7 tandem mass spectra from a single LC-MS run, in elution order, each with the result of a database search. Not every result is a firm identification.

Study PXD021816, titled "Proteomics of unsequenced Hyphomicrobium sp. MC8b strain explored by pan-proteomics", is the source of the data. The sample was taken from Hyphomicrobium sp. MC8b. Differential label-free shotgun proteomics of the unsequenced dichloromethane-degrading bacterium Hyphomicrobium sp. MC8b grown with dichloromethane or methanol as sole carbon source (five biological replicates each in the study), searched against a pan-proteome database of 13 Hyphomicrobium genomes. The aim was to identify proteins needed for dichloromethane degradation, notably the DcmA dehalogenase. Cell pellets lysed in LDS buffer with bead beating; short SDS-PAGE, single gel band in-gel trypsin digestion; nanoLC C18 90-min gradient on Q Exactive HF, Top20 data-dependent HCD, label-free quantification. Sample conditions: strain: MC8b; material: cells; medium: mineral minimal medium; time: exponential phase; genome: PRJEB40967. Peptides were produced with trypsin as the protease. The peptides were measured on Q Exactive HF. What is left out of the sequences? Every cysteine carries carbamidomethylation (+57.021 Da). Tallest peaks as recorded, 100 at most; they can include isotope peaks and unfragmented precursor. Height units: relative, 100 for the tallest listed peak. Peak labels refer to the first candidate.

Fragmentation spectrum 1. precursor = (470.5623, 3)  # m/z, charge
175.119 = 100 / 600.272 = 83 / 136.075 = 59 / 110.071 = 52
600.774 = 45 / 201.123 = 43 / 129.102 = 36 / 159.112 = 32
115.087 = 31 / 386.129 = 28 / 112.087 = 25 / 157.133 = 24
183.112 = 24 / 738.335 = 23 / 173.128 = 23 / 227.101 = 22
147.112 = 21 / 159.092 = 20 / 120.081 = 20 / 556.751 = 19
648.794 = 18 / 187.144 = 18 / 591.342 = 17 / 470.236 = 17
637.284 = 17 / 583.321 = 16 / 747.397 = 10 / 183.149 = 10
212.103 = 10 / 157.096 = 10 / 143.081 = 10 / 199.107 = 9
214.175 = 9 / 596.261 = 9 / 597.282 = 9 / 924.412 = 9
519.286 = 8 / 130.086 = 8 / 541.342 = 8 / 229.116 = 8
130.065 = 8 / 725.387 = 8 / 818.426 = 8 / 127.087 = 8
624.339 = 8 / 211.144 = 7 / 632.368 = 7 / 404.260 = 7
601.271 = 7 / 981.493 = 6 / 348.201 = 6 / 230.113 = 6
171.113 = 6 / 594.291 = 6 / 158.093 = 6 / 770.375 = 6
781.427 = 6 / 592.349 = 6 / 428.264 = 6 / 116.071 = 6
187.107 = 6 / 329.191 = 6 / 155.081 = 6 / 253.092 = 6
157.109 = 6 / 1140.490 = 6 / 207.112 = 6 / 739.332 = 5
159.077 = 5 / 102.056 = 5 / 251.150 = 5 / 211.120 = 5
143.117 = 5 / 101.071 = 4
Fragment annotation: no ion series assigned
Putative peptide: unknown

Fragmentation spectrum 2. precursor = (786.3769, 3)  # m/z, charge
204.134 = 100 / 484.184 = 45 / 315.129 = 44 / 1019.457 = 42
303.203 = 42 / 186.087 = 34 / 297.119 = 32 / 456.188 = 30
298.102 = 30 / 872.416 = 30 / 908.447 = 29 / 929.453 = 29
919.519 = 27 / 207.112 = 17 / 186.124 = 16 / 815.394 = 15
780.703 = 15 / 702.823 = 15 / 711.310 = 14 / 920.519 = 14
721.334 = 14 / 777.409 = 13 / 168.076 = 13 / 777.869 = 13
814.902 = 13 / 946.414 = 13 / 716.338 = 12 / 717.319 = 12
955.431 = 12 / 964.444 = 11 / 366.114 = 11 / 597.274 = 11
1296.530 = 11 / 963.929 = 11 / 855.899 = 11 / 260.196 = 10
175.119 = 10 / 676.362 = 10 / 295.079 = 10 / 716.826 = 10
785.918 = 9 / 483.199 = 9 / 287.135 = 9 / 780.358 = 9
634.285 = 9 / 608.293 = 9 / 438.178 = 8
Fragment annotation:
m/z 204.13: y2
m/z 303.20: y3
m/z 676.36: y7
m/z 777.41: y8
m/z 908.45: y9
m/z 814.90: y15^2
m/z 872.42: y16^2
m/z 186.09: b2
m/z 315.13: b3
m/z 963.93: b17^2
m/z 186.12: y2-H2O
m/z 168.08: b2-H2O
m/z 297.12: b3-H2O
m/z 298.10: b3-NH3
m/z 483.20: b4-H2O
m/z 484.18: b4-NH3
m/z 711.31: b6-H2O
m/z 716.34: b12-H2O^2
m/z 716.83: b12-NH3^2
m/z 1019.46: b18-NH3^2
m/z 287.14: a3
m/z 780.70: precursor-NH3^3
Putative peptide: QGEWLDLCRGPHMTSTGQVGK
P(correct): 99%
Theoretical neutral mass: 2356.1052 Da | Protein: Threonine--tRNA ligase (thrS, A0A1I7NWN7)

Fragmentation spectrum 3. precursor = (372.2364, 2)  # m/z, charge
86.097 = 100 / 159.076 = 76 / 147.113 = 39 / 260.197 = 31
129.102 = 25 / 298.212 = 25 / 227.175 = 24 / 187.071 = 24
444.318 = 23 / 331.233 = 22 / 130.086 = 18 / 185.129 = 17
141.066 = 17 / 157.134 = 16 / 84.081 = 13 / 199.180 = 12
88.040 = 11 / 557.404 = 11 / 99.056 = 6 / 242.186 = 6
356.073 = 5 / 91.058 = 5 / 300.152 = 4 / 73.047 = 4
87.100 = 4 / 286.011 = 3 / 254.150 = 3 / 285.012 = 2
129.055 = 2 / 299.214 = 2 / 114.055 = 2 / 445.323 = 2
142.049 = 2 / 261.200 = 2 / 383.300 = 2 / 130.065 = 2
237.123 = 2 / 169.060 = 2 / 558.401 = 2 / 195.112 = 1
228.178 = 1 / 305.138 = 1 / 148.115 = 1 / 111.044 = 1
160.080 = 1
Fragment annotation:
m/z 147.11: y1
m/z 260.20: y2
m/z 444.32: y4
m/z 557.40: y5
m/z 187.07: b2
m/z 300.15: b3
m/z 129.10: y1-H2O
m/z 130.09: y1-NH3
m/z 242.19: y2-H2O
m/z 169.06: b2-H2O
m/z 159.08: a2
m/z 157.13: int(LA-CO)
m/z 185.13: int(LA)
m/z 199.18: int(LL-CO)
m/z 227.18: int(LL)
m/z 298.21: int(LAL)
m/z 84.08: imm. K-NH3
m/z 86.10: imm. L/I
m/z 88.04: imm. D
m/z 87.10: imm. L/I+i
m/z 148.12: y1+i
m/z 160.08: a2+i
m/z 228.18: int(LL)+i
m/z 261.20: y2+i
m/z 299.21: int(LAL)+i
m/z 445.32: y4+i
Putative peptide: ADLALLK
P(correct): 60%

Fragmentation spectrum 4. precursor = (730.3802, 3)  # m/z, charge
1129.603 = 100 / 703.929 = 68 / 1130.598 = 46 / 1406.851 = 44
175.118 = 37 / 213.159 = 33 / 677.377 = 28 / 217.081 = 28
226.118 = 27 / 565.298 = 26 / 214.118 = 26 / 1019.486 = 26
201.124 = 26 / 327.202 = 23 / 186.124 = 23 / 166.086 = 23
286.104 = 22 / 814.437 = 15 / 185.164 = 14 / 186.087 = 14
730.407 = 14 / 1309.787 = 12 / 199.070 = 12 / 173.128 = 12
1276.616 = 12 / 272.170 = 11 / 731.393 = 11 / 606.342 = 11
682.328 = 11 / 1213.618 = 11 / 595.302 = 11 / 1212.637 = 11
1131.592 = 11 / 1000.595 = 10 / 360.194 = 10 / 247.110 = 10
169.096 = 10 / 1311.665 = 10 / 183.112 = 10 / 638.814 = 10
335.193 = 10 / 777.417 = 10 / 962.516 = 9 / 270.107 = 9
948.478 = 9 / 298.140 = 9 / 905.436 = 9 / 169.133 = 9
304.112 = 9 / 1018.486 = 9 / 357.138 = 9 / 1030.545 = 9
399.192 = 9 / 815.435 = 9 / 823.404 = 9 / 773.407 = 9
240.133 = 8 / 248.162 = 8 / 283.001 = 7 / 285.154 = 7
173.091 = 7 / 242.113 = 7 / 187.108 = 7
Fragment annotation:
m/z 248.16: y2
m/z 335.19: y3
m/z 606.34: y6
m/z 677.38: y7
m/z 1129.60: y11
m/z 565.30: y11^2
m/z 1276.62: y12
m/z 638.81: y12^2
m/z 201.12: b2
m/z 814.44: b8
m/z 1212.64: y12-CH4SO
m/z 183.11: b2-H2O
m/z 298.14: b3-H2O
m/z 399.19: b4-H2O
m/z 173.13: a2
m/z 285.15: int(ANV)
m/z 286.10: int(SDT-H2O)
m/z 304.11: int(SDT)
m/z 327.20: int(NVL)
m/z 360.19: int(LVM(ox))
m/z 595.30: int(PAFHAA)
m/z 815.44: b8+i
m/z 1130.60: y11+i
m/z 1131.59: y11+2i
Putative peptide: LSDTANVLVM(ox)PAFHAASISTK
P(correct): 90%
Theoretical neutral mass: 2188.1198 Da | Protein: Allosteric NADP-dependent malic enzyme (SAMN04488557_3471, A0A1I7NTR5)

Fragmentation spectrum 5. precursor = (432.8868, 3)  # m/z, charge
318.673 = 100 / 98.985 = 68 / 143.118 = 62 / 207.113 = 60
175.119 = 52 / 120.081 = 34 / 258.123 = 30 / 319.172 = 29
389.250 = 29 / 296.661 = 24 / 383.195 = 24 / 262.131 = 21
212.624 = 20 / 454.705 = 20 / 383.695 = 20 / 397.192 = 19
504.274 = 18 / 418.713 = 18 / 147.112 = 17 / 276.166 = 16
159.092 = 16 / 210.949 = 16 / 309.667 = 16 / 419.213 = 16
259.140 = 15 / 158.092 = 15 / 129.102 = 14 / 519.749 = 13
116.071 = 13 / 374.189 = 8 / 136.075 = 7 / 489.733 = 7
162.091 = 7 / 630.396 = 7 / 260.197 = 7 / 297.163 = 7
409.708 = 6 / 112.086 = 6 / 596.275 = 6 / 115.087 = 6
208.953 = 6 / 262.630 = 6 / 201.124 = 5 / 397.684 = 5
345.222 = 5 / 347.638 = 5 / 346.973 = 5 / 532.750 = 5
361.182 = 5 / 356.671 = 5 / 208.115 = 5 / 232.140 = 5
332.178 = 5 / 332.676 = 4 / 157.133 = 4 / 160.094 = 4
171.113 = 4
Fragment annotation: no ion series assigned
Putative peptide: not identified

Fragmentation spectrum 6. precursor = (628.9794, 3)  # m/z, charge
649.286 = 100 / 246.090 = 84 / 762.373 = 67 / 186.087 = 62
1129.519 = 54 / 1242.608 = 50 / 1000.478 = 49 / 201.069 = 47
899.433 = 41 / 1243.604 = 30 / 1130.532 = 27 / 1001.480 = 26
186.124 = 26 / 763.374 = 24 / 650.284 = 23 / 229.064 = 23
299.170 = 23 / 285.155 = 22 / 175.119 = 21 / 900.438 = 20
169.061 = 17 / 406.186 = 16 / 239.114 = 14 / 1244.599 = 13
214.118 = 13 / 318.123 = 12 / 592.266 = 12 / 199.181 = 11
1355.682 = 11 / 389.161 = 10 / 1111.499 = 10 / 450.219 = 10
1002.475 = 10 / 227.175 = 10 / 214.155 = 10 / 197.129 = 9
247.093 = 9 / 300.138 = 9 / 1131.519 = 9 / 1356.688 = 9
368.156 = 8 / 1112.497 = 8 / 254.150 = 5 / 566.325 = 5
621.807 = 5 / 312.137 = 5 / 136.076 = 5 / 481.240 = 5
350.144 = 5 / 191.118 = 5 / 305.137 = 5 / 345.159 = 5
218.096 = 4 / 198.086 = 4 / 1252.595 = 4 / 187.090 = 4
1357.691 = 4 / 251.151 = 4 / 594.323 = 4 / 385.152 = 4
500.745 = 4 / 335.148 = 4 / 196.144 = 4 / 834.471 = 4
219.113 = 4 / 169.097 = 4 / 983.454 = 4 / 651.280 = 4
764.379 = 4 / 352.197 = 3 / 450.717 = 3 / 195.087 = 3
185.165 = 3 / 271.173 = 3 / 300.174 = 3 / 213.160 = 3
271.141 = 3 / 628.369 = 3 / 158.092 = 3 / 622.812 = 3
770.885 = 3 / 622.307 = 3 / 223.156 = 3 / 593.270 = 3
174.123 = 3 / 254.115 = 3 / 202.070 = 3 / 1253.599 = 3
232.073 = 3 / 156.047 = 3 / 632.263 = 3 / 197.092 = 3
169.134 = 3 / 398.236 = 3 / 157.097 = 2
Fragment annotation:
m/z 175.12: y1
m/z 335.15: y2
m/z 406.19: y3
m/z 592.27: y4
m/z 649.29: y5
m/z 762.37: y6
m/z 899.43: y7
m/z 450.22: y7^2
m/z 1000.48: y8
m/z 500.75: y8^2
m/z 1129.52: y9
m/z 1242.61: y10
m/z 621.81: y10^2
m/z 1355.68: y11
m/z 770.89: y13^2
m/z 246.09: b2
m/z 345.16: b3
m/z 158.09: y1-NH3
m/z 318.12: y2-NH3
m/z 389.16: y3-NH3
m/z 632.26: y5-NH3
m/z 983.45: y8-NH3
m/z 1111.50: y9-H2O
m/z 229.06: b2-NH3
m/z 385.15: b4-NH3
m/z 218.10: a2
m/z 157.10: int(VG)
m/z 186.09: int(GQ)
m/z 186.12: int(NV-CO)
m/z 199.18: int(IL-CO)
m/z 214.12: int(NV)
m/z 223.16: int(HL-CO)
m/z 227.18: int(IL)
m/z 232.07: int(AC)
m/z 239.11: int(TH)
m/z 251.15: int(HL)
m/z 271.14: int(NVG)
m/z 285.16: int(VGQ)
m/z 299.17: int(GQI)
m/z 350.14: int(ETH-H2O)
m/z 352.20: int(THL)
m/z 368.16: int(ETH)
m/z 481.24: int(LETH)
m/z 187.09: int(GQ)+i
m/z 247.09: b2+i
m/z 300.17: int(GQI)+i
m/z 450.72: y7^2+i
m/z 593.27: y4+i
m/z 622.31: y10^2+i
m/z 622.81: y10^2+2i
m/z 650.28: y5+i
m/z 763.37: y6+i
m/z 764.38: y6+2i
m/z 900.44: y7+i
m/z 1001.48: y8+i
m/z 1002.48: y8+2i
m/z 1112.50: y9-H2O+i
m/z 1130.53: y9+i
m/z 1243.60: y10+i
m/z 1244.60: y10+2i
m/z 1356.69: y11+i
m/z 1357.69: y11+2i
Putative peptide: MNVGQILETHLGWACR
P(correct): 99%
Theoretical neutral mass: 1883.9135 Da

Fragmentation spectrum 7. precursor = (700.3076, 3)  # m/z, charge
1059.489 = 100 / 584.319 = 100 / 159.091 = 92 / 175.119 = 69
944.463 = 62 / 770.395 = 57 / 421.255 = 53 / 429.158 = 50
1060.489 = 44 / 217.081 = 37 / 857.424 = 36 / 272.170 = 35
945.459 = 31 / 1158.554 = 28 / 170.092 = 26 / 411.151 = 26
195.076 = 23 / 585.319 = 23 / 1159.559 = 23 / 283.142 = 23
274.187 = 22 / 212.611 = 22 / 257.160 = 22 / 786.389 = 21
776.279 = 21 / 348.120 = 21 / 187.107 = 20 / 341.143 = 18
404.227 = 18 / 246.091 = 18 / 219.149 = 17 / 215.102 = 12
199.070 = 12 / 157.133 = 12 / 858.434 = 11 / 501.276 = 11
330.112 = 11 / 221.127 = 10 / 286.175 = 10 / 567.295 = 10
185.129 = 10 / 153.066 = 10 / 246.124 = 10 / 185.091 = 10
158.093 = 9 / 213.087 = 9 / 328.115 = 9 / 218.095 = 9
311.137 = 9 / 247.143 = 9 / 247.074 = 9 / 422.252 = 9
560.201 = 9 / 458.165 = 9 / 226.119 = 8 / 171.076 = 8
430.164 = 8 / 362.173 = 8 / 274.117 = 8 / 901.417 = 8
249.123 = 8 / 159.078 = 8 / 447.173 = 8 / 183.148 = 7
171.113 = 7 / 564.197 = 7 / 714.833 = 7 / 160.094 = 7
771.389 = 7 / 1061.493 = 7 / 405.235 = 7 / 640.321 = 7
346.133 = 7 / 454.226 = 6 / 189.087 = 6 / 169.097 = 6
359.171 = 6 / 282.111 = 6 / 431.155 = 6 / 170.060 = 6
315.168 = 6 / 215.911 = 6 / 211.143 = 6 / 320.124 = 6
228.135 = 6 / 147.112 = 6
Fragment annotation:
m/z 175.12: y1
m/z 274.19: y2
m/z 421.26: y3
m/z 584.32: y4
m/z 770.40: y5
m/z 857.42: y6
m/z 944.46: y7
m/z 1059.49: y8
m/z 1158.55: y9
m/z 447.17: b4
m/z 158.09: y1-NH3
m/z 257.16: y2-NH3
m/z 404.23: y3-NH3
m/z 567.30: y4-NH3
m/z 213.09: b2-H2O
m/z 328.12: b3-H2O
m/z 429.16: b4-H2O
m/z 560.20: b5-H2O
m/z 776.28: b7-H2O
m/z 187.11: int(VD-CO)
m/z 189.09: int(TD-CO)
m/z 199.07: int(TD-H2O)
m/z 215.10: int(VD)
m/z 217.08: int(TD)
m/z 219.15: int(FV-CO)
m/z 221.13: int(TF-CO)
m/z 246.12: int(SW-CO)
m/z 247.07: int(MD)
m/z 247.14: int(FV)
m/z 249.12: int(TF)
m/z 274.12: int(SW)
m/z 283.14: int(YF-CO)
m/z 311.14: int(YF)
m/z 330.11: int(DTM-H2O)
m/z 348.12: int(DTM)
m/z 362.17: int(FVD)
m/z 159.09: imm. W
m/z 160.09: imm. W+i
m/z 430.16: b4-H2O+i
m/z 585.32: y4+i
m/z 858.43: y6+i
m/z 945.46: y7+i
m/z 1060.49: y8+i
m/z 1061.49: y8+2i
m/z 1159.56: y9+i
Putative peptide: ETDTMDTFVDSSWYFVR
P(correct): 99%
Theoretical neutral mass: 2097.8990 Da